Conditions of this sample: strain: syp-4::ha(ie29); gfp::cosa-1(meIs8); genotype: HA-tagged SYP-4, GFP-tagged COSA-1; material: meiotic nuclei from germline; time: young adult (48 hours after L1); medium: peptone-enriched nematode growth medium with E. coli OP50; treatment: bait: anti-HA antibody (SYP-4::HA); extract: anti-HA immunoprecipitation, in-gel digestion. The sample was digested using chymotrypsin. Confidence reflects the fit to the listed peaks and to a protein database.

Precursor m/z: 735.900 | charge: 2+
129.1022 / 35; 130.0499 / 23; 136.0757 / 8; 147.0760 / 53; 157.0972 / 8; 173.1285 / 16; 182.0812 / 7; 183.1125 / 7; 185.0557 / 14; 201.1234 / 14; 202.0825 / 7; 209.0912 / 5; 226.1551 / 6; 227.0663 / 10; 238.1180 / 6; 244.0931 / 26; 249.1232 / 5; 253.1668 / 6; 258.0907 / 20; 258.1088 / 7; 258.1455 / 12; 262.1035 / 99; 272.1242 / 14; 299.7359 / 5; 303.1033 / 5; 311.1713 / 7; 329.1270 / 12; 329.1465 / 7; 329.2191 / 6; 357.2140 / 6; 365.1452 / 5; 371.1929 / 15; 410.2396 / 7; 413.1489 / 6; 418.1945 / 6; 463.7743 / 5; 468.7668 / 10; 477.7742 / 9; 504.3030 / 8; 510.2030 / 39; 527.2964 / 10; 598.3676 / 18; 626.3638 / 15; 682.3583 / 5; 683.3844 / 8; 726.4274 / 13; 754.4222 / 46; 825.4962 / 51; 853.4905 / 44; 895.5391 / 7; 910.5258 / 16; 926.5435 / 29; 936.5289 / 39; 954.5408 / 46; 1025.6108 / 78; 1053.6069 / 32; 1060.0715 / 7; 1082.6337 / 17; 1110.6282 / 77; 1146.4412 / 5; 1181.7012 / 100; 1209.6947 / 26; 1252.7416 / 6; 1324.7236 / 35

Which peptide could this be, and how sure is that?
LREQVGAVTVGVDQ (99%)

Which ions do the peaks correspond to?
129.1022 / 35 internal VG-28; 130.0499 / 23 y1-17; 136.0757 / 8 ?; 147.0760 / 53 y1; 157.0972 / 8 internal VG; 173.1285 / 16 internal VT-28; 182.0812 / 7 ?; 183.1125 / 7 internal VT-18; 185.0557 / 14 ?; 201.1234 / 14 internal VT; 202.0825 / 7 ?; 209.0912 / 5 ?; 226.1551 / 6 ?; 227.0663 / 10 ?; 238.1180 / 6 ?; 244.0931 / 26 y2-18; 249.1232 / 5 ?; 253.1668 / 6 b2-17; 258.0907 / 20 ?; 258.1088 / 7 internal EQ; 258.1455 / 12 internal TVG; 262.1035 / 99 y2; 272.1242 / 14 internal GVD; 299.7359 / 5 ?; 303.1033 / 5 ?; 311.1713 / 7 ?; 329.1270 / 12 ?; 329.1465 / 7 ?; 329.2191 / 6 ?; 357.2140 / 6 internal VTVG; 365.1452 / 5 ?; 371.1929 / 15 internal VGVD; 410.2396 / 7 ?; 413.1489 / 6 ?; 418.1945 / 6 y4; 463.7743 / 5 ?; 468.7668 / 10 b9-18^2; 477.7742 / 9 b9^2; 504.3030 / 8 ?; 510.2030 / 39 ?; 527.2964 / 10 b4; 598.3676 / 18 a5; 626.3638 / 15 b5; 682.3583 / 5 ?; 683.3844 / 8 b6; 726.4274 / 13 a7; 754.4222 / 46 b7; 825.4962 / 51 a8; 853.4905 / 44 b8; 895.5391 / 7 ?; 910.5258 / 16 ?; 926.5435 / 29 a9; 936.5289 / 39 b9-18; 954.5408 / 46 b9; 1025.6108 / 78 a10; 1053.6069 / 32 b10; 1060.0715 / 7 ?; 1082.6337 / 17 a11; 1110.6282 / 77 b11; 1146.4412 / 5 ?; 1181.7012 / 100 a12; 1209.6947 / 26 b12; 1252.7416 / 6 ?; 1324.7236 / 35 b13

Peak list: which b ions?
b4, b5, b6, b7, b8, b9, b10, b11, b12 and b13.

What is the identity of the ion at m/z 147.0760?
Ion: y1. m/z: 147.0760. Corresponds to the last residue (Q), charge 1+.